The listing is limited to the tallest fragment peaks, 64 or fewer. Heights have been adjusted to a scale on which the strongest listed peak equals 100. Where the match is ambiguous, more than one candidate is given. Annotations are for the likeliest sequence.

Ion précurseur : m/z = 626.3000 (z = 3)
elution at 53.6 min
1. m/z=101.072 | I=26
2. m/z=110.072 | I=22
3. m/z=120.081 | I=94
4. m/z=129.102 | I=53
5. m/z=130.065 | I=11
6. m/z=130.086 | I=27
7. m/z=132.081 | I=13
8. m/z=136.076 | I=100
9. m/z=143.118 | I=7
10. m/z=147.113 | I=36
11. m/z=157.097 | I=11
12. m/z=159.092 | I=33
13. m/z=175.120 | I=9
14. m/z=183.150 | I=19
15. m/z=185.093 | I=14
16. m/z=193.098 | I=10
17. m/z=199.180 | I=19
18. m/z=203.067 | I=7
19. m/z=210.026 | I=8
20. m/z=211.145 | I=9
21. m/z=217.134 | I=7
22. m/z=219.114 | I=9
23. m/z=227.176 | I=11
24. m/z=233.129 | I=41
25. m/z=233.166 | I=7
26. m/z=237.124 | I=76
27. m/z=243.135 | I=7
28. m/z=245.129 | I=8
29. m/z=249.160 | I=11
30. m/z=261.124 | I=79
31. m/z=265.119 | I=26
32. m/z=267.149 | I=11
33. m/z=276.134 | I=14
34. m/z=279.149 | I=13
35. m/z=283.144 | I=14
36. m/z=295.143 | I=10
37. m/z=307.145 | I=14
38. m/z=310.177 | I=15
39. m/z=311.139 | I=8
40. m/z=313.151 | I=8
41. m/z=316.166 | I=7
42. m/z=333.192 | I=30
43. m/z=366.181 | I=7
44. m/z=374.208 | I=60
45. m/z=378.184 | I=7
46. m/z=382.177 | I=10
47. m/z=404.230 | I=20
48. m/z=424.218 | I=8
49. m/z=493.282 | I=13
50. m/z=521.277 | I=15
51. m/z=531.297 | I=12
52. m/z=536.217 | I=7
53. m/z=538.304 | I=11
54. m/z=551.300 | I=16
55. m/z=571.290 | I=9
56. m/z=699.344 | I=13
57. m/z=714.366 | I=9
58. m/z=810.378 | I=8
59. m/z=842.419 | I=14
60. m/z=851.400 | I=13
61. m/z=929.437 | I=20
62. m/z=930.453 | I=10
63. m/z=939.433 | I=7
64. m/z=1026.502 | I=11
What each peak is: 147.113 is y1 +K | 333.192 is y2 +W | 404.230 is y3 +A | 551.300 is y4 +F | 714.366 is y5 +Y | 842.419 is y7 +GA | 1026.502 is y9 +PS | 261.124 is b2 +PY | 374.208 is b3 +L | 521.277 is b4 +F | 851.400 is b7 +QSD | 129.102 is y1-H2O | 130.086 is y1-NH3 | 316.166 is y2-NH3 | 233.129 is a2 | 493.282 is a4 | 157.097 is int. PS-CO | 185.093 is int. PS | 203.067 is int. SD | 219.114 is int. FA | 276.134 is int. FQ | 283.144 is int. YF-CO | 311.139 is int. YF | 313.151 is int. PSGA | 382.177 is int. AYF | 101.072 is imm(Q) | 120.081 is imm(F) | 136.076 is imm(Y) | 159.092 is imm(W)
Best hit: PYLFQSDPSGAYFAWK
How sure: secure
Alternatives: none close
Modifications: none; Formula: C92H121N19O24; Calculated mass: 1875.8832 Da; Mass error: -2.7 ppm; Explained intensity: 63%; Bonds covered: 10 of 15; Protein: Proteasome subunit alpha type-2 (PSMA2, P25787); Species: Homo sapiens

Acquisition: organism=Homo sapiens. The sample: material: ejaculated spermatozoa. For digestion, trypsin was used. Ion dissociation was performed by HCD.